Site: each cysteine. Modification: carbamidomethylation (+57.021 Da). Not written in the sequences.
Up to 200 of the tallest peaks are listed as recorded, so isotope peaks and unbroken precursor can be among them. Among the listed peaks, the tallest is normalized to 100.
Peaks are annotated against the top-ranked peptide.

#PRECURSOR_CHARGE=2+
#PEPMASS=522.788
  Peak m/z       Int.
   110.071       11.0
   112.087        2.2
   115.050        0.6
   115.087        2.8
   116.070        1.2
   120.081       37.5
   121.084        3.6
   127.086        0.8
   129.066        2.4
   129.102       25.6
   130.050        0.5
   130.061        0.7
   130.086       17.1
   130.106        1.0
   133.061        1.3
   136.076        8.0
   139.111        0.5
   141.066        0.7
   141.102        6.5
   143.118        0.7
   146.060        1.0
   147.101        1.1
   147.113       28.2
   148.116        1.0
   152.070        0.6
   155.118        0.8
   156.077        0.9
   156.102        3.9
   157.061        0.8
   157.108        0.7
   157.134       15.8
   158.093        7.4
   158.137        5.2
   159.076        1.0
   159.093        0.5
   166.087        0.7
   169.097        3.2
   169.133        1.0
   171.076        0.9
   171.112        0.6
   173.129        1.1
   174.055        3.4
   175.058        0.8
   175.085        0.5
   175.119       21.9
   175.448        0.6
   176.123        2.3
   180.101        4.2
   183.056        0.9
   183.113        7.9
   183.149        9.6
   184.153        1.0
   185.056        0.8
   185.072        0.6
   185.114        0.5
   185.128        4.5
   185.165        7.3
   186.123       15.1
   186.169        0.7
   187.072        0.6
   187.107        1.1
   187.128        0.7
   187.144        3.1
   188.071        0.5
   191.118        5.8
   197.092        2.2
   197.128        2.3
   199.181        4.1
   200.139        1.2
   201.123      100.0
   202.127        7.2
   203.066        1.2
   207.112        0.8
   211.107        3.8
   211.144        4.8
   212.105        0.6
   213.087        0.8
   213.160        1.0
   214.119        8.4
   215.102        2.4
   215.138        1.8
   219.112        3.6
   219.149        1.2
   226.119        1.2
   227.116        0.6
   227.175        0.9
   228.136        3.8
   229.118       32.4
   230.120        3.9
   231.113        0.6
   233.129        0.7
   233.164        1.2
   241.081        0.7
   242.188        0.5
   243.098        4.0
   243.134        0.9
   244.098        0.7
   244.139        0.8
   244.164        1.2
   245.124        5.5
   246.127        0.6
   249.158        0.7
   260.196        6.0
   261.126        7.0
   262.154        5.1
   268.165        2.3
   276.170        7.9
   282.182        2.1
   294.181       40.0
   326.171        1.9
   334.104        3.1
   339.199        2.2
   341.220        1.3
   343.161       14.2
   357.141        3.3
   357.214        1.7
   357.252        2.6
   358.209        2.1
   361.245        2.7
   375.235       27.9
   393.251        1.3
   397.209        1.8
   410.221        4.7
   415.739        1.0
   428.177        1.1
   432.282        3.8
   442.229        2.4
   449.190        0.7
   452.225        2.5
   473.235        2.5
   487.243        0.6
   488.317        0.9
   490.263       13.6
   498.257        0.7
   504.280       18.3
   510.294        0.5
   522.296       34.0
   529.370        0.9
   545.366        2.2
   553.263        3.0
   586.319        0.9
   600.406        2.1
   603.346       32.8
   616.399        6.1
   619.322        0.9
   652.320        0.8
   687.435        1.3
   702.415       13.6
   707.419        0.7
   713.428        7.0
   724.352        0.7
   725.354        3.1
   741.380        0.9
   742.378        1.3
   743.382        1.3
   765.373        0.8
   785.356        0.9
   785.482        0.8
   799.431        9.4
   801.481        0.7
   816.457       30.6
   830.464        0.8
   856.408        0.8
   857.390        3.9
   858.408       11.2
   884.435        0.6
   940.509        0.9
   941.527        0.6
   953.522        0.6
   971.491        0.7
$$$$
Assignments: 175.12: y1 +R, 262.15: y2 +S, 375.24: y3 +L, 490.26: y4 +D, 603.35: y5 +L, 702.42: y6 +V, 816.46: y7 +N, 229.12: b2 +DI, 343.16: b3 +N, 442.23: b4 +V, 157.11: y1-H2O, 158.09: y1-NH3, 244.14: y2-H2O, 245.12: y2-NH3, 358.21: y3-NH3, 473.24: y4-NH3, 586.32: y5-NH3, 799.43: y7-NH3, 211.11: b2-H2O, 201.12: a2, 185.17: internal-VL-CO, 186.12: internal-NV-CO, 200.14: internal-IN-CO, 213.16: internal-VL, 214.12: internal-NV, 228.14: internal-IN, 112.09: imm(R-NH3), 176.12: y1 M+1, 186.17: internal-VL-CO M+1, 202.13: a2 M+1, 230.12: b2 M+1, 246.13: y2-NH3 M+1
Top candidate: DINVLDLSR
Assignment confidence: 99%
Other contenders: none
Modified residues: none
Molecular formula: C44H77N13O16
Theoretical neutral mass: 1043.5611 Da
Share of listed intensity explained: 44%
Cleavages seen: 7 of 8
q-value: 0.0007
Precursor neutral mass: 1043.561 Da
Residues whose order the peaks leave open: D1-I2

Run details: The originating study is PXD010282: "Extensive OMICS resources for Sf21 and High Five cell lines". Organisms in this study: Spodoptera frugiperda and Trichoplusia ni. Recorded for this sample: strain: Sf21; material: cells; extract: tryptic peptides, high pH reversed-phase prefractionated; method: MaxQuant Andromeda peak list, HCD FTMS. The peptides come from proteins digested with trypsin. Fragments with a clear isotope pattern were recalculated as singly charged ions.